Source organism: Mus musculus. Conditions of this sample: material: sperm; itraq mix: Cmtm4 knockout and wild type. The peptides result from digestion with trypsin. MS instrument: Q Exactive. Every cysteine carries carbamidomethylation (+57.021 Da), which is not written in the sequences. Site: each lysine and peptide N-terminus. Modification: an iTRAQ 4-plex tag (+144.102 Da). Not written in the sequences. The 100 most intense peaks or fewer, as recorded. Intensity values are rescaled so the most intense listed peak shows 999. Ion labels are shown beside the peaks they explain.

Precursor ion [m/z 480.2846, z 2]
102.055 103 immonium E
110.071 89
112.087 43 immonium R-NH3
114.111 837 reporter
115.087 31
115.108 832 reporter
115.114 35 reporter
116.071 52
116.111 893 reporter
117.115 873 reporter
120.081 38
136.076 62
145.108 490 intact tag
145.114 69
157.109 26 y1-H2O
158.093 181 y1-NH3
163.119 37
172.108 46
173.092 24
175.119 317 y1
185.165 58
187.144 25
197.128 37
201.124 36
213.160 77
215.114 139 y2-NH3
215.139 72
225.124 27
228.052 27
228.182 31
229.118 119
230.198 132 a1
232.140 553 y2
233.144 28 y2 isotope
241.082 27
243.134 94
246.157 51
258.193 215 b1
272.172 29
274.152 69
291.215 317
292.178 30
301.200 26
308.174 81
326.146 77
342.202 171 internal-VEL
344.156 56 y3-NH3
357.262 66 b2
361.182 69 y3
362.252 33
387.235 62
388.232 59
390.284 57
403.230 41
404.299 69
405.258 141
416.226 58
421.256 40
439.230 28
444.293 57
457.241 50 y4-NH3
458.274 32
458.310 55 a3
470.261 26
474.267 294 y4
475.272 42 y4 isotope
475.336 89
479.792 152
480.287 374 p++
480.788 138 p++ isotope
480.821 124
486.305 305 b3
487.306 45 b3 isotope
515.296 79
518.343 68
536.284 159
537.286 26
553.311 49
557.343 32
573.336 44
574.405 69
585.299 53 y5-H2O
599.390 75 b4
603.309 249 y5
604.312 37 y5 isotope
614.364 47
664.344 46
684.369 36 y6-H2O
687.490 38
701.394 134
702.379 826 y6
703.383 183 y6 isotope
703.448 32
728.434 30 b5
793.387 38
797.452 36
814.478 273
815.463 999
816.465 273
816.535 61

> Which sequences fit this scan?
IVELEGR, 99%

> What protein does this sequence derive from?
Golgi membrane protein 1 (Golm1, Q91XA2), residues 46 to 52.

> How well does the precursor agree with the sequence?
The error is -2.4 ppm relative to the theoretical m/z of 480.2857.